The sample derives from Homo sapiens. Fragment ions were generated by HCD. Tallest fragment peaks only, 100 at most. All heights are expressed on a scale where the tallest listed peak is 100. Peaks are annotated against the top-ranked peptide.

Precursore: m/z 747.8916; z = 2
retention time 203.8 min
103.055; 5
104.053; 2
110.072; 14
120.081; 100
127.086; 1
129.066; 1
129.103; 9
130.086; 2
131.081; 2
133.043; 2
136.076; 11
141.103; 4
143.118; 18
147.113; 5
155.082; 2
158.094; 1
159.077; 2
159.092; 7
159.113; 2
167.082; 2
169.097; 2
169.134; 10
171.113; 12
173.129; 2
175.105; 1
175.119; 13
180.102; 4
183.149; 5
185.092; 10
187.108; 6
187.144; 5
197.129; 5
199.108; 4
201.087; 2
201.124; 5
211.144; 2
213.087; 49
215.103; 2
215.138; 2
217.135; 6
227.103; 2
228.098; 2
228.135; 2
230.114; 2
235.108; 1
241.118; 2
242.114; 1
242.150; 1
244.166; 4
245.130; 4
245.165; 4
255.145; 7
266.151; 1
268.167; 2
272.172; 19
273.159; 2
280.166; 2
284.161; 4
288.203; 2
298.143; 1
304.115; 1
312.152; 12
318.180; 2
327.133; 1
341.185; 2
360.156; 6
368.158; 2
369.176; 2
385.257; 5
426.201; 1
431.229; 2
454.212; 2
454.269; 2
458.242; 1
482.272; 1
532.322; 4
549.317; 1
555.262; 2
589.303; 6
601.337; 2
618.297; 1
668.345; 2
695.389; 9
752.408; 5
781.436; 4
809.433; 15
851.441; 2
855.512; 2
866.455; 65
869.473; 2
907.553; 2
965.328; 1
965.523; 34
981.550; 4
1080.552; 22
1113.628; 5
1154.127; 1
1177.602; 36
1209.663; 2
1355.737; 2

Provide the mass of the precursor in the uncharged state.
From (m/z − 1.00728) × 2 we get 1493.769 Da.

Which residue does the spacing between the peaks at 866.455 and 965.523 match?
Taking the difference yields 99.068, in agreement with valine (V), residue mass 99.068.

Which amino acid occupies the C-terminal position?
R = arginine.

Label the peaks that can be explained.
immonium F = 120.081, y8 = 866.455, int PD = 213.087, y11 = 1177.602, y9 = 965.523, y10 = 1080.552, y2 = 272.172, a2 = 143.118, y7 = 809.433, y1 = 175.119, b2 = 171.113, immonium Y = 136.076, int PD-CO = 185.092, y5 = 695.389, y2-NH3 = 255.145, y11++ = 589.303, int DV-CO = 187.108, int FP-CO = 217.135, int FPD = 360.156, y6 = 752.408, y3 = 385.257, int LP-CO = 183.149, int FP = 245.130, y4 = 532.322, int LP = 211.144, int PDVG = 369.176, b3 = 318.180, b7-H2O = 668.345, int GYF = 368.158, int DV = 215.103, y1-NH3 = 158.094, int PDVGG = 426.201

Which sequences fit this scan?
GLFPDVGGGYFLPR
Est. probability: 99%

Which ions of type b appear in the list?
b2 and b3.

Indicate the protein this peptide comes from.
3-hydroxyisobutyryl-CoA hydrolase, mitochondrial (HIBCH, Q6NVY1), residues 173 to 186.